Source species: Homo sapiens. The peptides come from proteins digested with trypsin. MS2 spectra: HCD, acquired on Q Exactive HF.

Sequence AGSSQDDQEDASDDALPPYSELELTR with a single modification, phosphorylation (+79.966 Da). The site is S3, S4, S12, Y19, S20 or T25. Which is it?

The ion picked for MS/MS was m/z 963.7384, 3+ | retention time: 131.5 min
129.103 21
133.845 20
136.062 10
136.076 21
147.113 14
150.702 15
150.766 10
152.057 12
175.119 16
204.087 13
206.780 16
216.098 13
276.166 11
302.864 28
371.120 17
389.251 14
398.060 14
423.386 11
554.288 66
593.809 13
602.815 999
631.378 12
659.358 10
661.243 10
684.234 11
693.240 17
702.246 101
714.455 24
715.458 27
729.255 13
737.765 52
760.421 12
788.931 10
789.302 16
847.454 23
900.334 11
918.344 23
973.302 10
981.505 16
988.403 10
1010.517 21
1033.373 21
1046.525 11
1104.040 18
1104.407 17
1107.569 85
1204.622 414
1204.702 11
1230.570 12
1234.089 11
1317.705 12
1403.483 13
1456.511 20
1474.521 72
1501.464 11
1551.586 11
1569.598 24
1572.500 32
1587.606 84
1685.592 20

What is seen for y10^2+ at 602.815, y9 at 1107.569 and y10 at 1204.622 fits S12 and does not fit Y19. There is a fit between b9 at 918.344, b10 at 1033.373 and b11 at 1104.407 and S12, and none between b9 at 918.344, b10 at 1033.373 and b11 at 1104.407 and S4. Evidence: y10^2+ at 602.815, y9 at 1107.569 and y10 at 1204.622. Fits S12. Does not fit S20. The modified site is S12, giving AGSSQDDQEDAS[Phospho]DDALPPYSELELTR.

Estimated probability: 0.99
What each peak is: 602.815 = y10^2+, 1204.622 = y10, 1107.569 = y9, 1587.606 = b16-H3PO4, 1474.521 = b15-H3PO4, 554.288 = y9^2+, 1572.500 = b15, 847.454 = y7, 918.344 = b9, 1010.517 = y8, 1033.373 = b10, 136.076 = imm. Y, 1685.592 = b16, 1104.407 = b11, 175.119 = y1, 789.302 = b8, 398.060 = int. S[Phospho]DD, 389.251 = y3, 593.809 = y10-H2O^2+, 216.098 = b3, 1403.483 = b14-H3PO4, 1317.705 = y11, 631.378 = y5, 760.421 = y6, 1501.464 = b14, 900.334 = b9-H2O, 276.166 = y2, 659.358 = y11^2+, 661.243 = b7